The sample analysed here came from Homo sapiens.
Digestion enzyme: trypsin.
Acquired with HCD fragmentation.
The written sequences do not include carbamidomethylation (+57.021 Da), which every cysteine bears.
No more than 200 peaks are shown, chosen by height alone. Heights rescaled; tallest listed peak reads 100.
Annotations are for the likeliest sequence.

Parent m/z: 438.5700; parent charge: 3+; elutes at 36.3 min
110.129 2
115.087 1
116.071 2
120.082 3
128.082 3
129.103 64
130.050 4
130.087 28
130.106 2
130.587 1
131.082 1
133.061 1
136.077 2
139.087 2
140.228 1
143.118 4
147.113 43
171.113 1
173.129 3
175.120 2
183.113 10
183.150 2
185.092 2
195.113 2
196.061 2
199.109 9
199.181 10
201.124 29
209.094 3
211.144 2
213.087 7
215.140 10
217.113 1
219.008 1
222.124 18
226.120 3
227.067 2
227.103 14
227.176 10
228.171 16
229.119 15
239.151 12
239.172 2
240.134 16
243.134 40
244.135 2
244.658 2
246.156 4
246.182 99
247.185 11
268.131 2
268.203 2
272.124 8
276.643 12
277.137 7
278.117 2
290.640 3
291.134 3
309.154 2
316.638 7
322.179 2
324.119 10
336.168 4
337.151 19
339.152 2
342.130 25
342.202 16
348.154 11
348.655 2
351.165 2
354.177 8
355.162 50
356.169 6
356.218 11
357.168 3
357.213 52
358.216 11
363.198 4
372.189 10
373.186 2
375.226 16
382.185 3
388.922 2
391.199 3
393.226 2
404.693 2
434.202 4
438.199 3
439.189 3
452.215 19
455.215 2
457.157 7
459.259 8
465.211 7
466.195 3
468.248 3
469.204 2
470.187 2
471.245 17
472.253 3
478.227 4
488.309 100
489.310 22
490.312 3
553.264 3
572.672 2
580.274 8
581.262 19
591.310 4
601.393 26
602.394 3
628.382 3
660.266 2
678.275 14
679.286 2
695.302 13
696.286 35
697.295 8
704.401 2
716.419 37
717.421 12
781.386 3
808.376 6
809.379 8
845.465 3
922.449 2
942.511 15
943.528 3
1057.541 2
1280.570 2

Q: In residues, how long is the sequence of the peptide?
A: The peptide has 11 residues.

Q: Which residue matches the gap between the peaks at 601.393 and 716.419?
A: Observed difference: 115.026. Matching residue: aspartate (D). Residue mass: 115.027.

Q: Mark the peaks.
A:
m/z 488.309: y4
m/z 246.182: y2
m/z 129.103: y1-H2O
m/z 357.213: y3-H2O
m/z 355.162: b3-NH3
m/z 147.113: y1
m/z 243.134: int(LE)
m/z 716.419: y6
m/z 696.286: b6-NH3
m/z 201.124: int(DI-CO)
m/z 130.087: y1-NH3
m/z 601.393: y5
m/z 342.130: int(DPQ(+0.98))
m/z 489.310: y4 isotope
m/z 581.262: b5-NH3
m/z 452.215: b4-NH3
m/z 471.245: int(Q(+0.98)DIL)
m/z 240.134: b2-NH3
m/z 228.171: y2-H2O
m/z 375.226: y3
m/z 342.202: int(DIL)
m/z 229.119: int(DI)
m/z 942.511: y8
m/z 227.103: int(PQ(+0.98))
m/z 695.302: b6-H2O
m/z 239.151: b2-H2O
m/z 717.421: y6 isotope
m/z 348.154: b6-H2O^2+
m/z 247.185: y2 isotope
m/z 356.218: int(ILE)
m/z 358.216: y3-H2O isotope
m/z 227.176: int(IL)
m/z 199.181: int(IL-CO)
m/z 215.140: int(LE-CO)
m/z 372.189: b3
m/z 199.109: int(PQ(+0.98)-CO)
m/z 354.177: b3-H2O
m/z 580.274: b5-H2O
m/z 697.295: b6-NH3 isotope
m/z 457.157: int(DPQ(+0.98)D)
m/z 213.087: int(DP)
m/z 356.169: b3-NH3 isotope
m/z 602.394: y5 isotope
m/z 290.640: b5-H2O^2+
m/z 291.134: b5-NH3^2+
m/z 226.120: b4-H2O^2+
m/z 490.312: y4 2nd isotope
m/z 845.465: y7
m/z 1057.541: y9
m/z 455.215: int(PQ(+0.98)DI)
m/z 922.449: b8-NH3
m/z 130.106: y1-H2O isotope
m/z 244.658: y4^2+
m/z 404.693: b7-H2O^2+
m/z 348.655: b6-H2O^2+ isotope
m/z 244.135: int(LE) isotope
m/z 185.092: int(DP-CO)

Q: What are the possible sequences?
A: QKDPQ(+0.98)DILEVK
Match confidence: 99%

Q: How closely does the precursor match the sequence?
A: The m/z calculates to 438.5698, so the error is +0.6 ppm.